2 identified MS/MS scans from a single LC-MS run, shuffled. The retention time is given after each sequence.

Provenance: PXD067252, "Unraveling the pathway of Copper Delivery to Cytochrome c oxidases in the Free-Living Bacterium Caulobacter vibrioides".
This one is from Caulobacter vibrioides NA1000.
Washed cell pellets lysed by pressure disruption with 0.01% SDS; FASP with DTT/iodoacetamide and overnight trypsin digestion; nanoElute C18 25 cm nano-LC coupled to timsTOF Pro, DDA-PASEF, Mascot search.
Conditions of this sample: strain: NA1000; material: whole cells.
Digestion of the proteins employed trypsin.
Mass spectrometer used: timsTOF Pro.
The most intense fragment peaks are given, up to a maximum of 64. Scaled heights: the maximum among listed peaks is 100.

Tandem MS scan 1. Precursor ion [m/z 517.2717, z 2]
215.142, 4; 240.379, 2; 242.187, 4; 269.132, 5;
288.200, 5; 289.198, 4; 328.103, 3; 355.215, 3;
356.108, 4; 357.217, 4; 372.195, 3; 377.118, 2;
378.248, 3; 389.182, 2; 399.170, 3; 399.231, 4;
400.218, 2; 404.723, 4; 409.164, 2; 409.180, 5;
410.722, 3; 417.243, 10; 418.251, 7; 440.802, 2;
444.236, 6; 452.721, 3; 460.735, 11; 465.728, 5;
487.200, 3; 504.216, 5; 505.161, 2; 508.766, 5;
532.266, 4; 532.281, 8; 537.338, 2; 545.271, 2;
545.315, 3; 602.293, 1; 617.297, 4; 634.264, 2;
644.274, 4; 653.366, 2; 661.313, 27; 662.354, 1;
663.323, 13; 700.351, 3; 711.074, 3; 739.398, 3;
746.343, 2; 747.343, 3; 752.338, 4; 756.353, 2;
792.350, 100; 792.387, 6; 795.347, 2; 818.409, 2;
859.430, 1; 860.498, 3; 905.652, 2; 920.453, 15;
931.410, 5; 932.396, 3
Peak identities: y2 288.20; y3 417.24; y4 532.27; y5 661.31; y6 792.35; y7 920.45; y7(2+) 460.74; b2 242.19; b5 617.30; b6 746.34; b7 859.43; y3-H2O 399.23; y3-NH3 400.22; b3-H2O 355.22; precursor-NH3(2+) 508.77; int. KMED 504.22; int. MEDE 505.16
ID: LKMEDELR, 0.99
tR = 23.4 min

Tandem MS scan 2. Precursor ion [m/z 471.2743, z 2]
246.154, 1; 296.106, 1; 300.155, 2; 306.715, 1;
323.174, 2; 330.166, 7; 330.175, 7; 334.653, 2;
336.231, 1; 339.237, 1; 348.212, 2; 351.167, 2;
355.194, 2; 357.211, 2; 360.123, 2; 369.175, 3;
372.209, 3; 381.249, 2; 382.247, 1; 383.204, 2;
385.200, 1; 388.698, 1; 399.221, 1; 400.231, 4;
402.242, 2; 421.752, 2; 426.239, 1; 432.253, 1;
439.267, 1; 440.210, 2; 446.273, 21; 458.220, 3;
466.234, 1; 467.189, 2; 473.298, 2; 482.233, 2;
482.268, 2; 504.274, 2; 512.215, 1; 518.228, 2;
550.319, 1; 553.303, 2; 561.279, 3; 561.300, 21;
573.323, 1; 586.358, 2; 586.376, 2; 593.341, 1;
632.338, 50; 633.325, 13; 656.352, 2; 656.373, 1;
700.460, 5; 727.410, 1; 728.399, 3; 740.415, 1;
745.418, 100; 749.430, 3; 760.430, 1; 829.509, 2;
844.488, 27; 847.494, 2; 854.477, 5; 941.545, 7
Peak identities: y2 246.15; y4 446.27; y5 561.30; y6 632.34; y7 745.42; y8 844.49; b4 381.25; y3-NH3 330.18; y7-H2O 727.41; y7-NH3 728.40; precursor 941.55; int. IAD 300.16; int. VIAD 399.22
ID: PVIADVTAR, 0.99
tR = 35.9 min